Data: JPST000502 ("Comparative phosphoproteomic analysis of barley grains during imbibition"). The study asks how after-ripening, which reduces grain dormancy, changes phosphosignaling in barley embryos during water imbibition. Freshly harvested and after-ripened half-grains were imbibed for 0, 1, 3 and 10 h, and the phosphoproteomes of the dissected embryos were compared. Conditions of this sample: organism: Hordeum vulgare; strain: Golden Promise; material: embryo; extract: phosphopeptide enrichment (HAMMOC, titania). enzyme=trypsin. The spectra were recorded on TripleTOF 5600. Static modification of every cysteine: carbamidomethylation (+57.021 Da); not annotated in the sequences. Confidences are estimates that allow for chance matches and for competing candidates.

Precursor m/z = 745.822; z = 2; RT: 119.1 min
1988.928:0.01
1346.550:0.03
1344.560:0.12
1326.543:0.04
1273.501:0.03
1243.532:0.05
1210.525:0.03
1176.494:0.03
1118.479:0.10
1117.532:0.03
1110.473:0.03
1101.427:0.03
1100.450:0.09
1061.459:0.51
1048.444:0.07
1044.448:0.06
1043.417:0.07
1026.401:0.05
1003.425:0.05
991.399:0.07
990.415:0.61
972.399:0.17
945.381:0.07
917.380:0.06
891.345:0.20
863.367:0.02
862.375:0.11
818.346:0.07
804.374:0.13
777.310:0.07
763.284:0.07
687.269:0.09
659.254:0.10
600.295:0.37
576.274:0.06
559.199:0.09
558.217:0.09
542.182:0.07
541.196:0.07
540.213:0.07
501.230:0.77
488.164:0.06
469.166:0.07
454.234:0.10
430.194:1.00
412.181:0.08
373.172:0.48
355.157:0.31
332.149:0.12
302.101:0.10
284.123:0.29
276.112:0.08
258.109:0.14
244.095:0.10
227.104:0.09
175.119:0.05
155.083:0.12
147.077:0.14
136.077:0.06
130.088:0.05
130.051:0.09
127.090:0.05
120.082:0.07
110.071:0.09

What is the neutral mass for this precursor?
(m/z − 1.00728) × 2 = 1489.629 Da.

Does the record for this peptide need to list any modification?
No modification to report.

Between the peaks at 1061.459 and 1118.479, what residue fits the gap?
The gap equals 57.020 and corresponds to glycine (G), which has a residue mass of 57.021.

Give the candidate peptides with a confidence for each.
AQDQDEGFVAGPEQ
Estimated probability: 99%
Lower-ranked matches: nothing close

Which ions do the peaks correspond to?
imm F: 120.082
y1-NH3: 130.051
y1: 147.077
int(PE): 227.104
int(QD): 244.095
y2-H2O: 258.109
int(GPE): 284.123
int(DEG): 302.101
y3-H2O: 355.157
y3: 373.172
y4-H2O: 412.181
y4: 430.194
int(DQDE): 488.164
y5: 501.230
b5-H2O: 540.213
b5-NH3: 541.196
b5: 558.217
y6: 600.295
b6: 687.269
y8: 804.374
b8: 891.345
b9-H2O: 972.399
b9: 990.415
y10: 1048.444
b10: 1061.459
b11-H2O: 1100.450
b11-NH3: 1101.427
b11: 1118.479
y11: 1176.494
b13-H2O: 1326.543
b13: 1344.560

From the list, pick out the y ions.
y1, y3, y4, y5, y6, y8, y10 and y11.

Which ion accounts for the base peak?
You are looking at y4 at m/z 430.194, which corresponds to the last 4 residues (GPEQ), charge 1+.